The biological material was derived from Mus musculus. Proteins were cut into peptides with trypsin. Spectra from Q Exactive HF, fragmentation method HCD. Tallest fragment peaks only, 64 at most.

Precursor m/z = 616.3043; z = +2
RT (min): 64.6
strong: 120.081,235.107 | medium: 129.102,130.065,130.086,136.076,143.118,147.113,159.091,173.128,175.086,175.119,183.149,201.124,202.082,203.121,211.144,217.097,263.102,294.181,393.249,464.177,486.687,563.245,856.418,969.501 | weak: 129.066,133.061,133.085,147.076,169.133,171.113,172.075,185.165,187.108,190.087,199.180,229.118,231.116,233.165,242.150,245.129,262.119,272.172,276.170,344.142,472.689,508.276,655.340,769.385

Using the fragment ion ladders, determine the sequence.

A neutral mass of 1230.594 Da follows from the precursor at m/z 616.3043 with charge 2+.

y series, C-terminal end first, starting from the mass of water plus a proton (19.018):
y1 147.113: +128.095 = K
y2 294.181: +147.068 = F
y3 393.249: +99.068 = V
y4 508.276: +115.027 = D
y5 655.340: +147.064 = F
y6 769.385: +114.045 = N
y7 856.418: +87.033 = S
y8 969.501: +113.083 = L/I
Beyond the last y ion, up to the whole peptide (MH+): 262.10 = a mass that would fit D + F, or M + M

What the steps support is [gap 262.10]LSNFDVFK; they leave the rest open. L is written for L/I.

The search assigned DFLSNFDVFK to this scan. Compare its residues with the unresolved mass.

262.10: DF, 262.095 by calculation
Total: 1230.592 Da calculated, 1230.594 Da from the precursor.

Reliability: very strong, 99%
Ions assigned:
  120.081 F immonium
  129.102 y1-H2O
  130.086 y1-NH3
  147.113 y1
  173.128 int(LS-CO)
  201.124 int(LS)
  202.082 int(SN)
  235.107 a2
  262.119 int(NF)
  263.102 b2
  276.170 y2-H2O
  294.181 y2
  393.249 y3
  464.177 int(SNFD)
  508.276 y4
  655.340 y5
  769.385 y6
  856.418 y7
  969.501 y8